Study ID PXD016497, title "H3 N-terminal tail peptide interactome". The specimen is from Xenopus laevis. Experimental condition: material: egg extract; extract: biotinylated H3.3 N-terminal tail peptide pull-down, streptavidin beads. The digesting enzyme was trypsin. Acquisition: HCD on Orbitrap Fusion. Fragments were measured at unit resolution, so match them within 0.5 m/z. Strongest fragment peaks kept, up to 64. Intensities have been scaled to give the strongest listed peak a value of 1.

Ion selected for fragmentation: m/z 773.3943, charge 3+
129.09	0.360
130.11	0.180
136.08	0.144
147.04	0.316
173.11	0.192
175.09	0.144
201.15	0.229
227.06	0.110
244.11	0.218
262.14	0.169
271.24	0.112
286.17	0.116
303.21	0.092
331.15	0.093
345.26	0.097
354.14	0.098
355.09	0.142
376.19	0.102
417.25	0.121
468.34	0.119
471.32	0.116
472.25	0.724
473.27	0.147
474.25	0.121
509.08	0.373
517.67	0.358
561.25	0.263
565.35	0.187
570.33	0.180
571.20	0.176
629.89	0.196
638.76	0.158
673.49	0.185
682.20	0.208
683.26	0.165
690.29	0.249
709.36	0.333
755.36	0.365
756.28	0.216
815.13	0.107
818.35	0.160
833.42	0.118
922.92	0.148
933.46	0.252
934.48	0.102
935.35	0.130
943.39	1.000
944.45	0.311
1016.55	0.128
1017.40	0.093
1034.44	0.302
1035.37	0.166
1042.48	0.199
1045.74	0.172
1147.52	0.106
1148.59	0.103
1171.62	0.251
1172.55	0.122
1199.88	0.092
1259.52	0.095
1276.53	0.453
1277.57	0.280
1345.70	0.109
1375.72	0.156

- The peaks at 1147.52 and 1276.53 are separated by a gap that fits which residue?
  The gap comes to 129.01. The residue that fits is glutamate (E), residue mass 129.04.

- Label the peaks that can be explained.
  129.09 y1-H2O, 147.04 y1, 244.11 y2-H2O, 262.14 y2, 271.24 b2, 472.25 y8++, 474.25 y4, 517.67 b9++, 565.35 b10-H2O++, 629.89 b11-H2O++, 638.76 b11++, 690.29 b6, 815.13 y14++, 818.35 b7, 922.92 b16++, 933.46 b8, 934.48 b8 M+1, 943.39 y8, 944.45 y8 M+1, 1034.44 b9, 1035.37 b9 M+1, 1042.48 y9, 1147.52 b10, 1171.62 y10, 1172.55 y10 M+1, 1276.53 b11, 1277.57 b11 M+1, 1375.72 b12

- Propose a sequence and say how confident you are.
  #1 NRYGAQQDTIEVPEKDLVDK, probability 99%

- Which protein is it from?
  DNA replication licensing factor mcm2 (mcm2, P55861), residues 831 to 850.